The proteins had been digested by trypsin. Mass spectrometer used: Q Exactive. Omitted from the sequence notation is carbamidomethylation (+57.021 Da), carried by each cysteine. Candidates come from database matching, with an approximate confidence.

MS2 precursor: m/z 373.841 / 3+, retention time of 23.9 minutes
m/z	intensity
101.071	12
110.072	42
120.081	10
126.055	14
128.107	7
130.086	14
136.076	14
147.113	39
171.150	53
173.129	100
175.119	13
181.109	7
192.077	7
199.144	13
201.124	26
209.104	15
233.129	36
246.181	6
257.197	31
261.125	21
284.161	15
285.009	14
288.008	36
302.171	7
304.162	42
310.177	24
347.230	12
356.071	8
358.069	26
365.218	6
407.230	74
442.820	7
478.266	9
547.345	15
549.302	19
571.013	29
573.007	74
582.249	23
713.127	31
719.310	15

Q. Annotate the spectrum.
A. 175.119 (y1 +R); 304.162 (y2 +E); 582.249 (y4 +YD); 719.310 (y5 +H); 302.171 (a3); 110.072 (imm. H); 136.076 (imm. Y)

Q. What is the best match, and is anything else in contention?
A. ESLAHYDER
Reliability: 0.95

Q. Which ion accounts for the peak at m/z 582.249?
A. The ion observed at m/z 582.249 is y4. It represents the last 4 residues (YDER), charge 1+.

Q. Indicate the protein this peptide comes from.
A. BON domain-containing protein (HMPREF9195_01443, A0AA87NQD0, Treponema medium), residues 47 to 55.

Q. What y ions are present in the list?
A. y1, y2, y4 and y5.